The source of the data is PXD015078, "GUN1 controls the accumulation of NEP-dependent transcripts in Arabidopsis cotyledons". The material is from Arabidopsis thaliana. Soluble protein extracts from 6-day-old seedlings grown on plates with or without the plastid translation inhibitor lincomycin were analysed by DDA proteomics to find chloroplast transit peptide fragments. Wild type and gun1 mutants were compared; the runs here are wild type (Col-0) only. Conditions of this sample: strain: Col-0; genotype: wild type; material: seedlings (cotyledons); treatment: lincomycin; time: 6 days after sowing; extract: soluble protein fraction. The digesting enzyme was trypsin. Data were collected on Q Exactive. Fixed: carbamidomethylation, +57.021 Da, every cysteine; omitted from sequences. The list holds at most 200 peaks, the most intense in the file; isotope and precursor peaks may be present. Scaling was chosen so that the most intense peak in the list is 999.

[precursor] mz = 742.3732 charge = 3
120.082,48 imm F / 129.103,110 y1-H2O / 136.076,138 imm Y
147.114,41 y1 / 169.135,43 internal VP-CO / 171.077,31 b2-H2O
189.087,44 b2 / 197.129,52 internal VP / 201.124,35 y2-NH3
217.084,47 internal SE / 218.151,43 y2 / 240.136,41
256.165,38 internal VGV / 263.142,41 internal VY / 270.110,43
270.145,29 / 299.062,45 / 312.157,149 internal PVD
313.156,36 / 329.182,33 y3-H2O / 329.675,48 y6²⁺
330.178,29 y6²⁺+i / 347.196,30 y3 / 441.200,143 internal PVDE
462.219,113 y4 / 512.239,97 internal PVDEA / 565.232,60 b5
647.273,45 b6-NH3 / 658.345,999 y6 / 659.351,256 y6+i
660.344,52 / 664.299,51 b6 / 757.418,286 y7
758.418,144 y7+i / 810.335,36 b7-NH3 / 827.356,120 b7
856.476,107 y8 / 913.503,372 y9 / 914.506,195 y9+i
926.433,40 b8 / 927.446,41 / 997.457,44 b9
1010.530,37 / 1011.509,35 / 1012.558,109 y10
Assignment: TSDNFVYVASEVGVVPVDEAK, almost certain, 99%
Molecular formula: C99H153N23O35; Calculated mass: 2224.0899 Da; Mass error: +3.5 ppm; Share of listed intensity explained: 92%; Backbone bonds with an ion: 15 of 20; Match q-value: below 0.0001; Observed mass: 2224.098 Da